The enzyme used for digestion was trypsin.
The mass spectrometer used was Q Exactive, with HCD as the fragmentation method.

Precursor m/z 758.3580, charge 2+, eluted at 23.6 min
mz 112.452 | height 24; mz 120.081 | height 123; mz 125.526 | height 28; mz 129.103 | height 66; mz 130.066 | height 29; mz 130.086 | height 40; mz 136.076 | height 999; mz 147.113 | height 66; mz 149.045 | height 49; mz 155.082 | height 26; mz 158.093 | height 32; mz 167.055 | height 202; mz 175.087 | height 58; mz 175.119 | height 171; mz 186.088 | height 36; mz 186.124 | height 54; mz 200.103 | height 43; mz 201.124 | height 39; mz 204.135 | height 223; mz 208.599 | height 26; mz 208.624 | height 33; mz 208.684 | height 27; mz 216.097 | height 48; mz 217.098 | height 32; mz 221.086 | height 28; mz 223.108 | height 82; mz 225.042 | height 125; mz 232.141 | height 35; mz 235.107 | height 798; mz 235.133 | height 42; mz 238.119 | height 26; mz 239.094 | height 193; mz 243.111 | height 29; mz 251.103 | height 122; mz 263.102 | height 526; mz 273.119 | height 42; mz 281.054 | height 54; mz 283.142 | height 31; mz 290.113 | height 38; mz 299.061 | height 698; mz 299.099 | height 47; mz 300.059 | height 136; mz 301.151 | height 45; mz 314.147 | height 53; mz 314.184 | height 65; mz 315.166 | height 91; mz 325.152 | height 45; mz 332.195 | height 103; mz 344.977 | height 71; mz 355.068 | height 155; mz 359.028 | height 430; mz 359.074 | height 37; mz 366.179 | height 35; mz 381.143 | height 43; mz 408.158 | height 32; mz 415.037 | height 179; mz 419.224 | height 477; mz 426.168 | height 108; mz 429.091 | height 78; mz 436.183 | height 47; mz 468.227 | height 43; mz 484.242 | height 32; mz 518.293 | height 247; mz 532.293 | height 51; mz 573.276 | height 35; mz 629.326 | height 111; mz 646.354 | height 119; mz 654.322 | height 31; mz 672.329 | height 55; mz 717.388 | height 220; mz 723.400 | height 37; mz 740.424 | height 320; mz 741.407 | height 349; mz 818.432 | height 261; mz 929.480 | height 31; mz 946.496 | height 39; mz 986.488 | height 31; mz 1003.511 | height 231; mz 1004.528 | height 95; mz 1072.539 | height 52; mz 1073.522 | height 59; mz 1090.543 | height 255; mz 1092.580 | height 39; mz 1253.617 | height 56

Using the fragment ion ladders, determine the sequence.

The 2+ precursor ion, m/z 758.3580, has neutral mass 1514.701 Da.

From the C-terminus, the y series, with water plus one proton (19.018) as its origin:
y1 147.113: +128.095 = K
y2 204.135: +57.022 = G
y3 332.195: +128.060 = Q
y4 419.224: +87.029 = S
y5 518.293: +99.069 = V
y6 646.354: +128.061 = Q
y7 717.388: +71.034 = A
y8 818.432: +101.044 = T
y9 946.496: +128.064 = Q
y10 1003.511: +57.015 = G
y11 1090.543: +87.032 = S
y12 1253.617: +163.074 = Y
MH+ exceeds the last y ion by 262.09, corresponding to a mass that would fit D + F, or M + M

Take a proton (1.007) as the start and read the b series from the N-terminus:
b2 263.102: +262.095 = a mass that would fit D + F, or M + M
b3 426.168: +163.066 = Y

These singly charged ions give only part of the sequence: [gap 262.095]YSGQTAQVSQGK.

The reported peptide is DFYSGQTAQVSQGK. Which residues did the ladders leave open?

DF accounts for the 262.095 gap (calc. 262.095).
Its calculated mass is 1514.700 Da, and the precursor gives 1514.701.

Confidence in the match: confident, 99%
Explained peaks: 147.113 [y1]; 204.135 [y2]; 332.195 [y3]; 419.224 [y4]; 518.293 [y5]; 646.354 [y6]; 717.388 [y7]; 818.432 [y8]; 946.496 [y9]; 1003.511 [y10]; 1090.543 [y11]; 1253.617 [y12]; 263.102 [b2]; 426.168 [b3]; 129.103 [y1-H2O]; 130.086 [y1-NH3]; 186.124 [y2-H2O]; 314.184 [y3-H2O]; 315.166 [y3-NH3]; 629.326 [y6-NH3]; 929.480 [y9-NH3]; 986.488 [y10-NH3]; 1072.539 [y11-H2O]; 1073.522 [y11-NH3]; 408.158 [b3-H2O]; 235.107 [a2]; 158.093 [int. GQ-CO]; 186.088 [int. GQ]; 200.103 [int. AQ]; 216.097 [int. SQ]; 223.108 [int. YS-CO]; 251.103 [int. YS]; 273.119 [int. SGQ]; 283.142 [int. QTA-H2O]; 301.151 [int. QTA]; 436.183 [int. YSGQ]; 120.081 [imm(F)]; 136.076 [imm(Y)]